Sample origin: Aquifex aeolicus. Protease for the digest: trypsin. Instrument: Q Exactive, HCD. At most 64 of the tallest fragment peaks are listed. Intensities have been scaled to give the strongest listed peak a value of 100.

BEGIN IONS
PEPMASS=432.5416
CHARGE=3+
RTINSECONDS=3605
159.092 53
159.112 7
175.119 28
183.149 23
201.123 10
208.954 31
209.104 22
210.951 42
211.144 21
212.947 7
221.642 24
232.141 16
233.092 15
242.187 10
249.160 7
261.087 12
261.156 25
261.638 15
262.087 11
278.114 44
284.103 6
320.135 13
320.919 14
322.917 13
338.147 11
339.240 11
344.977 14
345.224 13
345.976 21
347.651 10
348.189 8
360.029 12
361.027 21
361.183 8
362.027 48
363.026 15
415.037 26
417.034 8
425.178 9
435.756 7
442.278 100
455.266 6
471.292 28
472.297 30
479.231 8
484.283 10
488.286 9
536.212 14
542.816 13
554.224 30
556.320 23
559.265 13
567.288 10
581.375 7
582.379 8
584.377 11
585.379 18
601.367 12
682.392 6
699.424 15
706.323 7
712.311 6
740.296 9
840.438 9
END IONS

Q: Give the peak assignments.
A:
  175.119 y1
  232.141 y2
  345.224 y3
  442.278 y4
  221.642 y4 2+
  556.320 y5
  209.104 b2
  338.147 b3
  425.178 b4
  554.224 b5
  740.296 b6
  320.135 b3-H2O
  536.212 b5-H2O
  712.311 a6
  159.092 imm(W)

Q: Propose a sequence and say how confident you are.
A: {"HAESEWNPIGR": "99%"}